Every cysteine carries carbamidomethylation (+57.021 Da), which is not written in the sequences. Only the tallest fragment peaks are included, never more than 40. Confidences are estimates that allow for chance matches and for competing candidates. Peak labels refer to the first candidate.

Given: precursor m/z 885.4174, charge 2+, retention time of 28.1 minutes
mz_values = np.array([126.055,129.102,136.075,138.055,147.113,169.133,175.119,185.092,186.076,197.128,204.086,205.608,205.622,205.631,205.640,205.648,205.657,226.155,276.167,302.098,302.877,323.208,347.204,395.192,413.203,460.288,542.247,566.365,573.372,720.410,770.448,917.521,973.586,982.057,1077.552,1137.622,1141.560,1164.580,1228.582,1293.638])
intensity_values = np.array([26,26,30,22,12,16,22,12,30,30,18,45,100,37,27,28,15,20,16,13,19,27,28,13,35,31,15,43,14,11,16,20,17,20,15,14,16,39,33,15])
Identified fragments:
| m/z | ion |
|---|---|
| 175.119 | y1 +R |
| 276.167 | y2 +T |
| 347.204 | y3 +A |
| 460.288 | y4 +L |
| 573.372 | y5 +I |
| 720.410 | y6 +M[Oxidation] |
| 1141.560 | y9 +CFN |
| 1228.582 | y10 +S |
| 197.128 | b2 +[Delta:H(2)C(2)]-LG |
| 413.203 | b4 +TD |
| 542.247 | b5 +E |
| 770.448 | y7-CH4SO |
| 917.521 | y8-CH4SO |
| 1077.552 | y9-CH4SO |
| 1164.580 | y10-CH4SO |
| 395.192 | b4-H2O |
| 169.133 | a2 |
Leading candidate: [Delta:H(2)C(2)]-LGTDESCFNM[Oxidation]ILATR
Match probability: 0.90
Mods: an acetaldehyde adduct on the N-terminus and oxidation on M10; Share of listed intensity explained: 38%; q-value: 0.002; Protein match: Annexin A7 (Anxa7, Q07076); Protein's organism: Mus musculus; Residues whose order the peaks leave open: L1-G2, T3-D4, C7-N9

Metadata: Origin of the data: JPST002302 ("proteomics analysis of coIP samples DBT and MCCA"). Material from Mus musculus was analysed. The sample: treatment: IgG control pull-down. The peptides result from digestion with trypsin. Spectra from Q Exactive, fragmentation method HCD.